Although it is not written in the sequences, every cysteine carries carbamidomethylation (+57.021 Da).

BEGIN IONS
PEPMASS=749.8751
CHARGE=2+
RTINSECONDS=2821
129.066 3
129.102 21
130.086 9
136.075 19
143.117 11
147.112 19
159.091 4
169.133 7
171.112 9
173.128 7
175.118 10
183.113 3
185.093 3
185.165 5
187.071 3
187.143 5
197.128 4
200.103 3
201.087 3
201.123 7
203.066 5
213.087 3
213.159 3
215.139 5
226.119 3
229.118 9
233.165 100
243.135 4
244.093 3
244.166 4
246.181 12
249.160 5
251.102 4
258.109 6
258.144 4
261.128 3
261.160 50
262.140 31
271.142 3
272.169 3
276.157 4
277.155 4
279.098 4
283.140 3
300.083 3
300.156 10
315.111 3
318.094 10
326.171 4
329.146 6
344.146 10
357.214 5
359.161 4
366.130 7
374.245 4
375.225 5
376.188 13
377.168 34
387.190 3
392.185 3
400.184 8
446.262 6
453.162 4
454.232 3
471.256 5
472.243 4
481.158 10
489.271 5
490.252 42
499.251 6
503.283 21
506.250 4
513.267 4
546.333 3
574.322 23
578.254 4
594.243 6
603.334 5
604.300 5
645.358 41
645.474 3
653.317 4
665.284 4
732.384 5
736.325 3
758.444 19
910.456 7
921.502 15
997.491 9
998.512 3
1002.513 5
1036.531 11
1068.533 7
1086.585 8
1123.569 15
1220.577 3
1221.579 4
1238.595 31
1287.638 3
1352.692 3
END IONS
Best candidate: unknown
Precursor neutral mass: 1497.736 Da

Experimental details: Protease used: trypsin. The instrument was Orbitrap Fusion Lumos.